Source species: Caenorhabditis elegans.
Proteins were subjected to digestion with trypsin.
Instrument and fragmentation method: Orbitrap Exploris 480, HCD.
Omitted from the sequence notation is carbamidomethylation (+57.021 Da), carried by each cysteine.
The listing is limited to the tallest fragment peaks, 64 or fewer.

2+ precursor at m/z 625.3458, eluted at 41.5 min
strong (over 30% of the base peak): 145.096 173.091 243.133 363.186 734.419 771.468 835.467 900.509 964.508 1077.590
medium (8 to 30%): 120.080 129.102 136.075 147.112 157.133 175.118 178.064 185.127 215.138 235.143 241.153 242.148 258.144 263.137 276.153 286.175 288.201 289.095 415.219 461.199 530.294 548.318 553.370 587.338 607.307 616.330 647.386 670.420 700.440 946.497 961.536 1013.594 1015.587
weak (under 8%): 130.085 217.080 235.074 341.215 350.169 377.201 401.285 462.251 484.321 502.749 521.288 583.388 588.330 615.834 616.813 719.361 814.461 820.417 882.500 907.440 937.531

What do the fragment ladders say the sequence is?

The precursor ion (m/z 625.3458, charge 2+) has a neutral mass of 1248.677 Da.

y-ion ladder, read starting at the C-terminus, from H2O plus a proton (19.018):
y1 175.118: +156.100 = R
y2 288.201: +113.083 = L/I
y3 401.285: +113.084 = L/I
y4 548.318: +147.033 = M(+15.99)
y5 647.386: +99.068 = V
y6 734.419: +87.033 = S
y7 835.467: +101.048 = T
y8 964.508: +129.041 = E
y9 1077.590: +113.082 = L/I
Difference between MH+ and the last y ion: 172.09 = maybe A + T; order not shown

b fragments, read from the N-terminus, starting with one proton (1.007):
b2 173.091: +172.084 = maybe A + T; order not shown
b3 286.175: +113.084 = L/I
b4 415.219: +129.044 = E

From these steps alone: [gap 172.084]LETSVM[Oxidation]LLR. I and L are not distinguished.

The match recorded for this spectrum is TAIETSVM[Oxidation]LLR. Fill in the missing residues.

172.084: TA, 172.085 by calculation
Its calculated mass is 1248.675 Da, and the precursor gives 1248.677.

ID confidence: secure
Ion assignments:
* 175.118 = y1
* 288.201 = y2
* 401.285 = y3
* 548.318 = y4
* 647.386 = y5
* 734.419 = y6
* 835.467 = y7
* 964.508 = y8
* 1077.590 = y9
* 173.091 = b2
* 286.175 = b3
* 415.219 = b4
* 484.321 = y4-CH4SO
* 583.388 = y5-CH4SO
* 670.420 = y6-CH4SO
* 771.468 = y7-CH4SO
* 900.509 = y8-CH4SO
* 946.497 = y8-H2O
* 1013.594 = y9-CH4SO
* 530.294 = y9-H2O^2
* 145.096 = a2
* 616.330 = parent-H2O^2
* 157.133 = int(AI-CO)
* 185.127 = int(AI)
* 215.138 = int(IE-CO)
* 243.133 = int(IE)